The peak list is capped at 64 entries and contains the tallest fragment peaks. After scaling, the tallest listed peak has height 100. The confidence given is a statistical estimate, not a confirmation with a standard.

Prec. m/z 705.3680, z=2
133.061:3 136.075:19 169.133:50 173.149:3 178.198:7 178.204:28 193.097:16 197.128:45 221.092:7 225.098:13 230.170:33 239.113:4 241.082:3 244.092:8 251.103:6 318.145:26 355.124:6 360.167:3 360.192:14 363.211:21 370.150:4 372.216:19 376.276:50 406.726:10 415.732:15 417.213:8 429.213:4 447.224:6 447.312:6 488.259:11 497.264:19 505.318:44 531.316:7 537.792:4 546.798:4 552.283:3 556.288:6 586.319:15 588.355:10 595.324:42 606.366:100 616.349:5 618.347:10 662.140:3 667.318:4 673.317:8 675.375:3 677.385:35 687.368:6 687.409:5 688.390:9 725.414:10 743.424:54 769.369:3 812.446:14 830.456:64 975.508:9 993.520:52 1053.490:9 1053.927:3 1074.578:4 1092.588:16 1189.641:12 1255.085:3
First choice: GYPVYSHTEK(tmt), probability 99%
Modified residues: a TMT 6/10/11-plex tag on K10; Molecular formula: C62[13C]4H97N14[15N]O19; Calculated monoisotopic mass: 1408.7190 Da; Error: +1.8 ppm; Share of listed intensity explained: 77%; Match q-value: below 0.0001; Protein: Glycine N-acyltransferase (Glyat, Q91XE0); Taxon: Mus musculus; Neutral mass: 1408.721 Da
Annotated peaks: 136.075 is imm(Y) | 169.133 is internal PV-28 | 193.097 is a2 | 197.128 is internal PV | 221.092 is b2 | 225.098 is internal SH | 230.170 is intact tag | 239.113 is internal HT | 251.103 is internal YS | 318.145 is b3 | 360.192 is internal YPV | 376.276 is y1 | 406.726 is y5-18^2 | 415.732 is y5^2 | 417.213 is b4 | 447.224 is internal PVYS | 488.259 is y6-18^2 | 497.264 is y6^2 | 505.318 is y2 | 537.792 is y7-18^2 | 546.798 is y7^2 | 586.319 is y8-18^2 | 588.355 is y3-18 | 595.324 is y8^2 | 606.366 is y3 | 725.414 is y4-18 | 743.424 is y4 | 812.446 is y5-18 | 830.456 is y5 | 975.508 is y6-18 | 993.520 is y6 | 1074.578 is y7-18 | 1092.588 is y7 | 1189.641 is y8

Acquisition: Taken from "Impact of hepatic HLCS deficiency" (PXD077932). The biological material was derived from Mus musculus. Sample details: run type: fraction series; material: liver; genotype: Hlcs floxed; time: 24 h fasted; tmt mix: eGFP-injected control and iCre-injected Hlcs liver knockout; fraction: 23. The enzyme used for digestion was trypsin. Acquired on Orbitrap Fusion Lumos with HCD.